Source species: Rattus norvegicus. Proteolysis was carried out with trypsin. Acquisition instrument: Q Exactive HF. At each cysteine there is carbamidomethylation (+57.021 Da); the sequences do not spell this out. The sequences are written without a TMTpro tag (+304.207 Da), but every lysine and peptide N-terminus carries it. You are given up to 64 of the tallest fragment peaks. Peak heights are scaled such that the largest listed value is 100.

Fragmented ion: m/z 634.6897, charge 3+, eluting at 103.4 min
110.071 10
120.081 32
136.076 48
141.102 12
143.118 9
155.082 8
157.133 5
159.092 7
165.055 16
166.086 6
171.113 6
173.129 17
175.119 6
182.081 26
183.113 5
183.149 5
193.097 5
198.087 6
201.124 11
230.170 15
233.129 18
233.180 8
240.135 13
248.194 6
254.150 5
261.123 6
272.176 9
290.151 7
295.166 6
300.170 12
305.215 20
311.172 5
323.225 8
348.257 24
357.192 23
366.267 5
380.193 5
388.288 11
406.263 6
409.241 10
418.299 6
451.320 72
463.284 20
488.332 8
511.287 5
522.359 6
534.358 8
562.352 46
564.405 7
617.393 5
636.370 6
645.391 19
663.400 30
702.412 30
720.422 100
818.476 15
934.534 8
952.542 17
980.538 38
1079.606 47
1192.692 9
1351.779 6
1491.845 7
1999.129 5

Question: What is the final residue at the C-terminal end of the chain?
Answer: That is tyrosine (Y).

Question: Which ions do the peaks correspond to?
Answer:
136.076 imm(Y)
143.118 internal LG-CO
155.082 internal GP
171.113 internal LG
173.129 internal VT-CO
182.081 y(1)
183.113 internal VT-H2O
201.124 internal VT
233.129 internal PY-CO
261.123 internal PY
295.166 y(2)
305.215 whole tag
406.263 b(1)
463.284 b(2)
534.358 a(3)
562.352 b(3)
645.391 b(4)-H2O
663.400 b(4)
702.412 b(5)-H2O
720.422 b(5)
952.542 a(7)
980.538 b(7)
1079.606 b(8)
1192.692 b(9)

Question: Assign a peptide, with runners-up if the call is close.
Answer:
#1 TGVTGPYVLGTGLSLY: 99%

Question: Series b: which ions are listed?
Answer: b1, b2, b3, b4, b5, b7, b8 and b9.

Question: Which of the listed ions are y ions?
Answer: y1 and y2.